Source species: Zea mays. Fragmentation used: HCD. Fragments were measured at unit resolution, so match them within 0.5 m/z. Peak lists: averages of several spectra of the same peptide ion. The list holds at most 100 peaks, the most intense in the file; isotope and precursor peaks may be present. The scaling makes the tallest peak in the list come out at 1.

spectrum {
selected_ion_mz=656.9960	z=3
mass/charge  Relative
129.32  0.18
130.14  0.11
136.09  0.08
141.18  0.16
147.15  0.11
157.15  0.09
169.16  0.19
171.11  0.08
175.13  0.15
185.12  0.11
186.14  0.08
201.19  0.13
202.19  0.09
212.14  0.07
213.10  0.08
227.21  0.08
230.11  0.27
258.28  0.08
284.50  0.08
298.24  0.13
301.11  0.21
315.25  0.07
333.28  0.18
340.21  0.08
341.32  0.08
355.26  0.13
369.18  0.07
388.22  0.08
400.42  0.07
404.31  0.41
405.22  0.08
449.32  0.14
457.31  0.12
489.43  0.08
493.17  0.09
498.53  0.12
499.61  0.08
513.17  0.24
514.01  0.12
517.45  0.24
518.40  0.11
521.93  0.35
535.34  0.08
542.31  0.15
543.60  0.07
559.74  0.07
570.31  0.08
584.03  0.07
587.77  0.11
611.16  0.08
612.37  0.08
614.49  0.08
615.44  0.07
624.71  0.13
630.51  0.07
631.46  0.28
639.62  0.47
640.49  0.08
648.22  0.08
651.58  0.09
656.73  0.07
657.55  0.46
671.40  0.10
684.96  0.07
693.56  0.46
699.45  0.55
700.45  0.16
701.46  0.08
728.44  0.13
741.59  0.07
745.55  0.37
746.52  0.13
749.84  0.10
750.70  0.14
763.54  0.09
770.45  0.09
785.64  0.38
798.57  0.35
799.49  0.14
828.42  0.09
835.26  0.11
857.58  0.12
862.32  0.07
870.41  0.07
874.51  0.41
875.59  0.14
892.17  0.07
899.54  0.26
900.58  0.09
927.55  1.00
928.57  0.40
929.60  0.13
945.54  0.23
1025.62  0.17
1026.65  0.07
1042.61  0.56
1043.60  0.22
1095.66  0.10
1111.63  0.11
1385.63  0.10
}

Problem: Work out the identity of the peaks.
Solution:
175.13  y1+
333.28  y3+
404.31  y4+
517.45  y5+
631.46  y6+
745.55  y7+
874.51  y8+
945.54  y9+
1042.61  y10+
521.93  y10++
835.26  y15++
892.17  y16++
301.11  b3+
457.31  b4+
570.31  b5+
699.45  b6+
798.57  b7+
927.55  b8+
1095.66  b10+
157.15  y1-H2O+
258.28  y2-H2O+
315.25  y3-H2O+
614.49  y6-NH3+
728.44  y7-NH3+
1025.62  y10-NH3+
169.16  b2-H2O+
671.40  a6+
770.45  a7+
899.54  a8+
405.22  y4+ isotope
746.52  y7+ isotope
799.49  b7+ isotope
875.59  y8+ isotope
928.57  b8+ isotope
1026.65  y10-NH3+ isotope
1043.60  y10+ isotope

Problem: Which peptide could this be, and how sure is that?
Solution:
  GENRLEVEPAENNLAGTR | almost certain, 99%

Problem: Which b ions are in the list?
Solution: b3, b4, b5, b6, b7, b8 and b10.